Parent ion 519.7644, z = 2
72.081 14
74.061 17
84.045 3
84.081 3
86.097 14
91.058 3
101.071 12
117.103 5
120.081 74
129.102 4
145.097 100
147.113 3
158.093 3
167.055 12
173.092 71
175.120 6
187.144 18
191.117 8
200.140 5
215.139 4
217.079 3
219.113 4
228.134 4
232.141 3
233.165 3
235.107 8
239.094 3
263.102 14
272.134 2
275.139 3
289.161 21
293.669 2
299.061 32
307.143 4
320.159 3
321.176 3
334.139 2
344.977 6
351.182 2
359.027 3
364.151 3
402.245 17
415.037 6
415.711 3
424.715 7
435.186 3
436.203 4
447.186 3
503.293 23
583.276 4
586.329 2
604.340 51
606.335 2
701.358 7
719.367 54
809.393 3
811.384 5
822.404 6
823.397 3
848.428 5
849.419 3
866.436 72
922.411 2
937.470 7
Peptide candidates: {"TAFDTTLGGR": 0.99}
Elemental formula: C44H71N13O16 | Precursor mass error: +0.1 ppm | Intensity explained: 80% | Observed mass: 1037.514 Da | Stretches of unproven order: none
Ions assigned:
ion	m/z
y1	175.12
y2	232.14
y3	289.16
y4	402.25
y5	503.29
y6	604.34
y7	719.37
y8	866.44
y9	937.47
b2	173.09
b3	320.16
b4	435.19
y1-NH3	158.09
y3-NH3	272.13
y6-H2O	586.33
y6-H2O 2+	293.67
y7-H2O	701.36
y7-H2O 2+	351.18
y8-H2O	848.43
y8-H2O 2+	424.72
a1	74.06
a2	145.10
internal TL-CO	187.14
internal AF-CO	191.12
internal TL	215.14
internal DT	217.08
internal AF	219.11
internal LGG	228.13
internal FD-CO	235.11
internal FD	263.10
internal AFD	334.14
internal FDT	364.15
Imm-L/I	86.10
Imm-F	120.08

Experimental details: The sample comes from Homo sapiens. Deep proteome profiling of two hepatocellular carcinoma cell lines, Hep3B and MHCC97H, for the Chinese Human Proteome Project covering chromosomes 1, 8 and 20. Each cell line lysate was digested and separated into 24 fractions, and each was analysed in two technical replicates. Sample details: run type: fraction series; strain: Hep3B; material: cells; health: hepatocellular carcinoma; method: Q Exactive, data-dependent LC-MS/MS; fraction: fraction 2. Precursor fragmentation: HCD.